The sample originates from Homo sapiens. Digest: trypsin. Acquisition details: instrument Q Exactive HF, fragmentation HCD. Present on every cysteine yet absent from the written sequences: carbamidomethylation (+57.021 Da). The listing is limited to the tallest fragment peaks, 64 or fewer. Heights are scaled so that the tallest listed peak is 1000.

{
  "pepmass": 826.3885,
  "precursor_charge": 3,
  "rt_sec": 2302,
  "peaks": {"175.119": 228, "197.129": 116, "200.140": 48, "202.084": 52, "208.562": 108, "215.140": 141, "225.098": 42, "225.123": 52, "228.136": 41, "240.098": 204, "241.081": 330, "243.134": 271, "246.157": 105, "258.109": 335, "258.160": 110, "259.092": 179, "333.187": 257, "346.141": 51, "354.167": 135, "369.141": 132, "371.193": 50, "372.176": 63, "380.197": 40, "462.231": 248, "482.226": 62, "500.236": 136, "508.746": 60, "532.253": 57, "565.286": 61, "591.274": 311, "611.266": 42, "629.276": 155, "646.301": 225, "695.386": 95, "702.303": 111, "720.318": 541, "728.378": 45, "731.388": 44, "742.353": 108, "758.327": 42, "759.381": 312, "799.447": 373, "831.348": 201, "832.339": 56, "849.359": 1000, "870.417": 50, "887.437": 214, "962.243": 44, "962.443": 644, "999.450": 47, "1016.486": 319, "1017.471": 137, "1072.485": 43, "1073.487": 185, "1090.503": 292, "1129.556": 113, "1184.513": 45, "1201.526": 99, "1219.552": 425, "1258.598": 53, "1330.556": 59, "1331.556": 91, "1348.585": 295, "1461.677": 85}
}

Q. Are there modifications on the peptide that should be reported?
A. Yes. Present: oxidation on M2.

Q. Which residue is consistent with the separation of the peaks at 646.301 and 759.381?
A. Here the gap is 113.080, a match for leucine or isoleucine (L/I) with its residue mass of 113.084.

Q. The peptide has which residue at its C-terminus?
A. Arginine (R).

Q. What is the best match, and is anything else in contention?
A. {"KM[Oxidation]QQNIQELEEQLEEEESAR": 0.99}

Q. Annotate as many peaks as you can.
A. 175.119 [y1], 246.157 [y2], 333.187 [y3], 462.231 [y4], 591.274 [y5], 720.318 [y6], 849.359 [y7], 962.443 [y8], 1090.503 [y9], 1219.552 [y10], 1348.585 [y11], 1461.677 [y12], 532.253 [b4], 646.301 [b5], 759.381 [b6], 380.197 [b6^2], 887.437 [b7], 1016.486 [b8], 508.746 [b8^2], 1129.556 [b9], 565.286 [b9^2], 1258.598 [b10], 702.303 [y6-H2O], 831.348 [y7-H2O], 832.339 [y7-NH3], 1072.485 [y9-H2O], 1073.487 [y9-NH3], 1201.526 [y10-H2O], 1331.556 [y11-NH3], 629.276 [b5-NH3], 695.386 [b6-CH4SO], 742.353 [b6-NH3], 371.193 [b6-H2O^2], 870.417 [b7-NH3], 999.450 [b8-NH3], 500.236 [b8-NH3^2], 731.388 [a6], 200.140 [int. NI-CO], 215.140 [int. EL-CO], 225.123 [int. EL-H2O], 228.136 [int. NI], 240.098 [int. QE-H2O], 241.081 [int. EE-H2O], 243.134 [int. EL], 258.109 [int. QE], 259.092 [int. EE], 354.167 [int. ELE-H2O], 372.176 [int. ELE]

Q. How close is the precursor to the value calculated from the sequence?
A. The m/z should be 826.3869 in theory, so the error is +2.0 ppm.

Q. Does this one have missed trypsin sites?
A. Missed cleavages: 1; C-terminal to K1.

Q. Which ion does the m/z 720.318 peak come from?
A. The signal at m/z 720.318 corresponds to y6, namely the last 6 residues (EEESAR), charge 1+.